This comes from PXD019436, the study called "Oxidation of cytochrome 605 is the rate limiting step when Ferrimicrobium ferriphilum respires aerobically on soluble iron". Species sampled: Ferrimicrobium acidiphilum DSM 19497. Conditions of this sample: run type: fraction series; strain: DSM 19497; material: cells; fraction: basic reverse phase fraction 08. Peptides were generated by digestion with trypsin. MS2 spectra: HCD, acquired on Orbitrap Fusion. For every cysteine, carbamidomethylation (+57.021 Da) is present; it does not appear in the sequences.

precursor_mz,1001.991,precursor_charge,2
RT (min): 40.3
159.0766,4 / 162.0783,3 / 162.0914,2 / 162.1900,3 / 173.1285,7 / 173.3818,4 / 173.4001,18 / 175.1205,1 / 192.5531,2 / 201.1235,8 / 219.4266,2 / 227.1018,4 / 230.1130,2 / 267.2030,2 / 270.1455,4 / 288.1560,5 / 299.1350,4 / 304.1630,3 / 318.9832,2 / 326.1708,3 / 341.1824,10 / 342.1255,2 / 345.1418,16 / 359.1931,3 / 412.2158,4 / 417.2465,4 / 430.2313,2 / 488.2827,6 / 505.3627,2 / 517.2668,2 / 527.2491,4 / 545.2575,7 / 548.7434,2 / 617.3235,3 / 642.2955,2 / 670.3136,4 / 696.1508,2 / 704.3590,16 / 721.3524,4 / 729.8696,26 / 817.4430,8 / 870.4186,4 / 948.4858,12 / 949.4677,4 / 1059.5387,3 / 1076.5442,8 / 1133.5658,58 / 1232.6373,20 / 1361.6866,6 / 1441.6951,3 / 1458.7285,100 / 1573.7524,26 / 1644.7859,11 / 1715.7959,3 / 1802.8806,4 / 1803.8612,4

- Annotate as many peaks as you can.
  175.1205 y1; 304.1630 y2; 417.2465 y3; 488.2827 y4; 617.3235 y5; 704.3590 y6; 817.4430 y7; 948.4858 y8; 1076.5442 y9; 1133.5658 y10; 1232.6373 y11; 1361.6866 y12; 1458.7285 y13; 729.8696 y13²⁺; 1573.7524 y14; 1644.7859 y15; 1802.8806 y17; 201.1235 b2; 288.1560 b3; 359.1931 b4; 430.2313 b5; 545.2575 b6; 870.4186 b9; 1441.6951 y13-NH3; 721.3524 y13-NH3²⁺; 949.4677 y18-H2O²⁺; 270.1455 b3-H2O; 341.1824 b4-H2O; 412.2158 b5-H2O; 527.2491 b6-H2O; 173.1285 a2; 517.2668 a6; 159.0766 internal-SA; 227.1018 internal-PE; 230.1130 internal-SAA; 326.1708 internal-PEV; 345.1418 internal-SAAD; 642.2955 internal-PEVGQM

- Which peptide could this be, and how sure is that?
  SISAADPEVGQMISEAIER
Posterior probability: 99%